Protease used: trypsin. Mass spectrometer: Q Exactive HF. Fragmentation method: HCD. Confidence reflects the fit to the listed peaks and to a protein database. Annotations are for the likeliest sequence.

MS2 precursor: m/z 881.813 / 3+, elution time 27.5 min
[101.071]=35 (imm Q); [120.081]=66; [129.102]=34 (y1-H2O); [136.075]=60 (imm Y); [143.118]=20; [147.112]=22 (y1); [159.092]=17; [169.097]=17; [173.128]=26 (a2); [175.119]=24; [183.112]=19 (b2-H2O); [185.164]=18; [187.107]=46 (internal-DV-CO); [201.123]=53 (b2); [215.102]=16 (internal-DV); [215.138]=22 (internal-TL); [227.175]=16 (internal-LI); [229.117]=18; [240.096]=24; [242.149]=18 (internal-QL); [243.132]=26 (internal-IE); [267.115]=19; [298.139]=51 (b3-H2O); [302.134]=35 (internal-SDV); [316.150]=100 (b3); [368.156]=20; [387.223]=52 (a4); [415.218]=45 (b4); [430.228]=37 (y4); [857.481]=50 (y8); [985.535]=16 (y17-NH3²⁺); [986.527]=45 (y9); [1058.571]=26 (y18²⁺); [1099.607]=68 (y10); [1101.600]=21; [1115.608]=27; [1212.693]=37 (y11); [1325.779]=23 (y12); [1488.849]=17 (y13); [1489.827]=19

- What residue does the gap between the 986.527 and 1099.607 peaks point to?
  Spacing 113.080 -> leucine or isoleucine (L/I), residue mass 113.084.

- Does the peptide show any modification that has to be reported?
  Nope.

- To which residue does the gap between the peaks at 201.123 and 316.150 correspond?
  The peaks are 115.027 apart, matching aspartate (D) with residue mass 115.027.

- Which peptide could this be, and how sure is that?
  LSDVIEQQLEYLILEGTLRPGEK (prob. 0.99)

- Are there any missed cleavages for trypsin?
  There are none.

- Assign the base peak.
  You are looking at b3 at m/z 316.150, which corresponds to the first 3 residues (LSD), charge 1+.